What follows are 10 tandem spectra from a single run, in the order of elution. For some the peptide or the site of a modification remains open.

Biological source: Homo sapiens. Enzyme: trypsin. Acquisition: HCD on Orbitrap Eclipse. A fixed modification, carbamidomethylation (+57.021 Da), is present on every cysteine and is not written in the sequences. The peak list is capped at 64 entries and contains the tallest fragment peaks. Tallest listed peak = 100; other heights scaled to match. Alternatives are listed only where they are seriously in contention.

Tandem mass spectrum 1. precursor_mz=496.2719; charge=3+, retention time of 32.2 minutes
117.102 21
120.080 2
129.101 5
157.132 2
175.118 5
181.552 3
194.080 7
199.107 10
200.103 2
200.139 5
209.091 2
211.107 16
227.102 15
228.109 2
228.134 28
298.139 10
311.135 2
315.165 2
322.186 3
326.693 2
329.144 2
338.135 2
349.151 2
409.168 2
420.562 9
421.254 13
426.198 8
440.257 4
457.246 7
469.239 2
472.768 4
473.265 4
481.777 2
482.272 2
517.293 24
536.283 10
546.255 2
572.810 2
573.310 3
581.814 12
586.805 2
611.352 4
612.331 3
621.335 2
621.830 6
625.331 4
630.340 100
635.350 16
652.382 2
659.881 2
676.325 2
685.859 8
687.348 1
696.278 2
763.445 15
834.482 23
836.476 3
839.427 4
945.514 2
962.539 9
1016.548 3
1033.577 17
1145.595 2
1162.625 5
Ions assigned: imm(F) (120.080) | y(1) (175.118) | int(PE-CO) (199.107) | int(AQ) (200.103) | a(2) (200.139) | int(PE-H2O) (209.091) | b(2)-NH3 (211.107) | int(PE) (227.102) | b(2) (228.134) | int(PEA) (298.139) | int(EAQ-H2O) (311.135) | y(2) (322.186) | int(EAQ) (329.144) | y(11)+++ (420.562) | y(3) (421.254) | int(QPEA) (426.198) | y(8)-H2O++ (472.768) | y(8)-NH3++ (473.265) | y(8)++ (481.777) | y(9)++ (517.293) | y(4) (536.283) | y(10)-H2O++ (572.810) | y(10)++ (581.814) | y(11)-H2O++ (621.335) | y(11)-NH3++ (621.830) | int(PEAQAK) (625.331) | y(11)++ (630.340) | y(5) (635.350) | y(12)-NH3++ (685.859) | y(6) (763.445) | y(7) (834.482) | y(8)-NH3 (945.514) | y(8) (962.539) | y(9)-NH3 (1016.548) | y(9) (1033.577) | y(10)-NH3 (1145.595) | y(10) (1162.625)
Putative IDs:
* VQPEAQAKVDVFR: 99%

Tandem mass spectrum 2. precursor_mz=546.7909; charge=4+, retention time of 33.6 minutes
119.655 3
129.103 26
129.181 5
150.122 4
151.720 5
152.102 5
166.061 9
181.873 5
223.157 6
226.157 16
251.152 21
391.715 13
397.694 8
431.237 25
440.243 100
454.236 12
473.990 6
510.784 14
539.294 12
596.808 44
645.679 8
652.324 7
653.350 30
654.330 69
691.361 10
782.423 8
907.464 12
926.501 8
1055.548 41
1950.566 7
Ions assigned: a(2) (223.157) | int(PK) (226.157) | b(2) (251.152) | y(6)++ (391.715) | b(6)++ (397.694) | y(7)-H2O++ (431.237) | y(7)++ (440.243) | b(7)++ (454.236) | b(8)++ (510.784) | b(9)++ (539.294) | b(11)++ (653.350) | y(5) (654.330) | y(6) (782.423) | b(7) (907.464)
Putative IDs:
* IHEEREILGLDPKTTYNR: 90%

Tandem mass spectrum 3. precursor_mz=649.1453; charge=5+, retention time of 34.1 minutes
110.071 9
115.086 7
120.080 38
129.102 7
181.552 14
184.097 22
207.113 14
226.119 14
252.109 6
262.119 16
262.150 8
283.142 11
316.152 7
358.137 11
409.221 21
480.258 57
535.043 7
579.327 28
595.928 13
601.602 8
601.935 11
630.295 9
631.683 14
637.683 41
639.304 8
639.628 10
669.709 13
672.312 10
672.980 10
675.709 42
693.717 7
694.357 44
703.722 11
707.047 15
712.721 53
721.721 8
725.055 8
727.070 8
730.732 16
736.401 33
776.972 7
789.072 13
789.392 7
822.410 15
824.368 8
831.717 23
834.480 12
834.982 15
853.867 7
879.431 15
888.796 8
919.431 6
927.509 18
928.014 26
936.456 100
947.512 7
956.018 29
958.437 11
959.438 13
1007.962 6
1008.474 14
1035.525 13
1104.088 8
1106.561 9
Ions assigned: imm(F) (120.080) | int(PQ) (226.119) | y(2) (262.150) | int(GPQ) (283.142) | int(GGQD) (358.137) | y(3) (409.221) | y(4) (480.258) | y(5) (579.327) | b(18)+++ (637.683) | y(6) (694.357) | b(20)+++ (712.721) | b(21)+++ (736.401) | b(14)++ (776.972) | y(7) (822.410) | b(15)++ (834.480) | b(15)++ iso1 (834.982) | y(8) (879.431) | y(9)-NH3 (919.431) | b(17)++ (927.509) | b(17)++ iso1 (928.014) | y(9) (936.456) | b(18)-NH3++ (947.512) | b(18)++ (956.018) | y(10) (1035.525) | b(21)++ (1104.088) | y(11) (1106.561)
Putative IDs:
* SKLRPAKSQDKSLLDGEGPQAVGGQDVAFSR: 90%

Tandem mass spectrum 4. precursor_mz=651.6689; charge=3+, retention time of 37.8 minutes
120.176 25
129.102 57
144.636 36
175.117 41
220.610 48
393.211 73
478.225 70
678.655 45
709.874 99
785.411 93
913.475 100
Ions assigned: y(1) (175.117) | y(7)++ (393.211) | y(13)++ (709.874) | y(7) (785.411) | y(9) (913.475)
Putative IDs:
* TSMSKMFVKGAPEGVIDR: 60%

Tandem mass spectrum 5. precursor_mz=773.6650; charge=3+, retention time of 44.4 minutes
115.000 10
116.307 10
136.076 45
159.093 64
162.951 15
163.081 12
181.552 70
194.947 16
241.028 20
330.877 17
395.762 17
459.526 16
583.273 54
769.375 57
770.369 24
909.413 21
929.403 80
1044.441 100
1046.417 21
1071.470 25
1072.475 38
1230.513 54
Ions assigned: imm(Y) (136.076) | imm(W) (159.093) | y(4) (583.273) | y(6) (769.375) | b(9)-NH3 (909.413) | y(7) (929.403) | y(8) (1044.441) | b(10)-H2O (1071.470) | b(10)-NH3 (1072.475) | y(9) (1230.513)
Putative IDs:
* QPKPSSDEGYWDCSVCTFR: 90%

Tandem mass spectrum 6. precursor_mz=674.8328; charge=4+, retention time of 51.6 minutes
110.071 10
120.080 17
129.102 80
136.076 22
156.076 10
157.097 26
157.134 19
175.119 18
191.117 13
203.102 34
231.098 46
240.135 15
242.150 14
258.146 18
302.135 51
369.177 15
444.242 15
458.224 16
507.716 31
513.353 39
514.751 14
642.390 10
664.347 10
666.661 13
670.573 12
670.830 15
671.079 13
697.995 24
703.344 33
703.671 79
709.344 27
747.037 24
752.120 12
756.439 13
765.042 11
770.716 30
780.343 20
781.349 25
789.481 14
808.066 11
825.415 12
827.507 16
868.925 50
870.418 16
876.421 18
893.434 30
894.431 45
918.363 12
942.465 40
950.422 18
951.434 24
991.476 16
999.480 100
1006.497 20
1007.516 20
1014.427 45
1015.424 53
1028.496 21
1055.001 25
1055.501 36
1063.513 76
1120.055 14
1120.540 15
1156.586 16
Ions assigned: imm(F) (120.080) | a(2) (129.102) | b(2) (157.097) | y(1) (175.119) | int(TE-CO) (203.102) | int(TE) (231.098) | b(3)-H2O (240.135) | int(IQ) (242.150) | b(3) (258.146) | int(TEA) (302.135) | b(4)-H2O (369.177) | y(7)++ (444.242) | b(5) (458.224) | y(4) (513.353) | y(5) (642.390) | y(16)+++ (666.661) | prec-NH3++++ (670.573) | prec-NH3++++ iso1 (670.830) | prec-NH3++++ iso2 (671.079) | y(17)+++ (709.344) | y(18)+++ (747.037) | y(6) (756.439) | y(19)+++ (770.716) | y(13)++ (825.415) | y(14)++ (868.925) | y(15)++ (942.465) | y(16)++ (999.480) | y(17)-NH3++ (1055.001) | y(17)-NH3++ iso1 (1055.501) | y(17)++ (1063.513) | y(18)++ (1120.055)
Putative IDs:
* GVTEAIQNFSFRSQEDMNEPLKR: 99%

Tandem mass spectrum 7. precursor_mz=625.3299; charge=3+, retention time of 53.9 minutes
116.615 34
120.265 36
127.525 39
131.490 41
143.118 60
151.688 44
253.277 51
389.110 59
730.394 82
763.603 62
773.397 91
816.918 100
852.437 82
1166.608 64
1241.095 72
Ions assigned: a(2) (143.118) | y(13)++ (773.397) | y(14)++ (816.918) | y(15)++ (852.437)
Putative IDs:
* GLASSPEDRDQGLFLLR: 60%

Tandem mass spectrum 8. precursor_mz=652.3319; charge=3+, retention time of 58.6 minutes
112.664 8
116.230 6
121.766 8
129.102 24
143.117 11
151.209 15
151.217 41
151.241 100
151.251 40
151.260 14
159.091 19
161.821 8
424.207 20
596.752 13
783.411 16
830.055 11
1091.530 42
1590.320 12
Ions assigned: y(7)++ (424.207) | y(9) (1091.530)
Putative IDs:
* DFKVQFVPFHSDLGYR: 60%

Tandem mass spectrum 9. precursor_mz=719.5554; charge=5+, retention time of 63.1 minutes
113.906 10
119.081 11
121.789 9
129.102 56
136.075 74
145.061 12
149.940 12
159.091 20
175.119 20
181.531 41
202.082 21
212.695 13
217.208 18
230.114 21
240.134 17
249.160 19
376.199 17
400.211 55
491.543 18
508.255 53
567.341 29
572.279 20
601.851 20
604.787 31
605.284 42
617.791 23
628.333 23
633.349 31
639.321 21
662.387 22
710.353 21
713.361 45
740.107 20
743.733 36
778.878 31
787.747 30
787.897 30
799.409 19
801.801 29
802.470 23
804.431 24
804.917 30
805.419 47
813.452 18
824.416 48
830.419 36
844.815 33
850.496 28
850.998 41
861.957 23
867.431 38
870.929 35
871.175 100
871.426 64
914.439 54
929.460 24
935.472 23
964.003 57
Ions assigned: imm(Y) (136.075) | y(1) (175.119) | y(6)++ (400.211) | y(4) (508.255) | b(10)++ (617.791) | y(10)++ (628.333) | y(18)+++ (743.733) | y(6) (799.409) | y(13)-H2O++ (804.431) | y(13)-NH3++ (804.917) | y(13)-NH3++ iso1 (805.419) | b(7)-H2O (830.419) | y(7) (914.439)
Putative IDs:
* LGEEQKYEEQMAYLQQKELDLIDYKFGER: 60%

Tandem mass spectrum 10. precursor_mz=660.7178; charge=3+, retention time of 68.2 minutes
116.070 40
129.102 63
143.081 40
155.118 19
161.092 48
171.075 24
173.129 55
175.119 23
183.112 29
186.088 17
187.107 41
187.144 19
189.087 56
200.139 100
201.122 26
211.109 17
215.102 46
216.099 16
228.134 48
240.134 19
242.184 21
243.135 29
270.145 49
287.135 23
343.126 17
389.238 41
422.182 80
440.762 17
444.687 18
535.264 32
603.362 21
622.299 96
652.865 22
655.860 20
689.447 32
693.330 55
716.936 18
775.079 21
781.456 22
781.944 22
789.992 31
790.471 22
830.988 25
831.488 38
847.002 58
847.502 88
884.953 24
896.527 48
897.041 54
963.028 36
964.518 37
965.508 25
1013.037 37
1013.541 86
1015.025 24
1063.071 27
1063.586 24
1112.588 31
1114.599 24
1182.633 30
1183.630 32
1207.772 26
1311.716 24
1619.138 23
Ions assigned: a(2) (161.092) | b(2)-H2O (171.075) | b(2) (189.087) | y(2)-H2O (243.135) | b(3)-H2O (270.145) | y(3) (389.238) | y(12)++ (689.447) | y(15)++ (847.002) | y(15)++ iso1 (847.502) | y(16)++ (896.527) | y(10) (1207.772)
Putative IDs:
* STVDAEAVHKLLTLIKEL: 90%